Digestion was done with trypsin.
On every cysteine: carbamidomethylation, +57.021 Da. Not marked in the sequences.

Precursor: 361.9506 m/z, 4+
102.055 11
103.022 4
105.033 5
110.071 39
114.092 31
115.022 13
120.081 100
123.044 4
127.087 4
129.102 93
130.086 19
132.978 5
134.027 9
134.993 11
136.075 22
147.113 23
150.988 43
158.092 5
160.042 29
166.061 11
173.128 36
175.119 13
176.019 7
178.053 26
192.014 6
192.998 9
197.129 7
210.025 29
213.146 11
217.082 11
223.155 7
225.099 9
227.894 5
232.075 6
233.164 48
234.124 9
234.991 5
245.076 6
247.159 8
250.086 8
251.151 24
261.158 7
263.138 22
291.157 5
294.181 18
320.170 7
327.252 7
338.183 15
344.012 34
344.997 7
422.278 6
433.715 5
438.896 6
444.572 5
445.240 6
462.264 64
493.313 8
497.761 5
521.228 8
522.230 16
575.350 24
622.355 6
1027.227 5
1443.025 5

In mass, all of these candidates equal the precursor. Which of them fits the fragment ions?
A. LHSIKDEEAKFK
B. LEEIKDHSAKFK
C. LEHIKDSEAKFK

A
Matched ions (b and y): 11 for A, 6 for B and 7 for C.

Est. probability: 99%
Peak annotations:
147.113	y1
294.181	y2
422.278	y3
493.313	y4
247.159	y4++
622.355	y5
433.715	y7++
497.761	y8++
444.572	y11+++
251.151	b2
338.183	b3
129.102	y1-H2O
130.086	y1-NH3
320.170	b3-H2O
223.155	a2
102.055	imm. E
110.071	imm. H
120.081	imm. F